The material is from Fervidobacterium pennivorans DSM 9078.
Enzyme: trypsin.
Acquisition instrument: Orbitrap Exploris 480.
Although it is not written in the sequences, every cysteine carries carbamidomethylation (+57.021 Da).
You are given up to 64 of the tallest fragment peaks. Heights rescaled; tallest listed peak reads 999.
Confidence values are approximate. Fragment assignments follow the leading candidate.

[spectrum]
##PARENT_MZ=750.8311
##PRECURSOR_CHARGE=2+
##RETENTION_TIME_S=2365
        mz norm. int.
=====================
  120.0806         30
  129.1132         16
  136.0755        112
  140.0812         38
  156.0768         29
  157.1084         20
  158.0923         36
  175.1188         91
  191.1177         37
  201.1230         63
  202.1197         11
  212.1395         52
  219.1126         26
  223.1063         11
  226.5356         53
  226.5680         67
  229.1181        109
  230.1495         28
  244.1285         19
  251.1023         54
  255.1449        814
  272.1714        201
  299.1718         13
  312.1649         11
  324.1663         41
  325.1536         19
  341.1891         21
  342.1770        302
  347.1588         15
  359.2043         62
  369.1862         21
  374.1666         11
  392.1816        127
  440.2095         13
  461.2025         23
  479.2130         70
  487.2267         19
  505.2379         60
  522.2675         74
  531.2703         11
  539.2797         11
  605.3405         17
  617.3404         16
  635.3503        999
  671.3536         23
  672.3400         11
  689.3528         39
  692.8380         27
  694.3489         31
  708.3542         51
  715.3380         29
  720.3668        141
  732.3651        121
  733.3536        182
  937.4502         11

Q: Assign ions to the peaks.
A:
156.0768,y1
255.1449,y2
369.1862,y3
694.3489,y6
937.4502,y8
219.1126,b2
191.1177,a2
539.2797,internal-PEVNV
120.0806,immonium F

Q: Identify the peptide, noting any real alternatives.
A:
* AFANCENPEVNVH	0.99

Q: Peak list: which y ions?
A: y1, y2, y3, y6 and y8.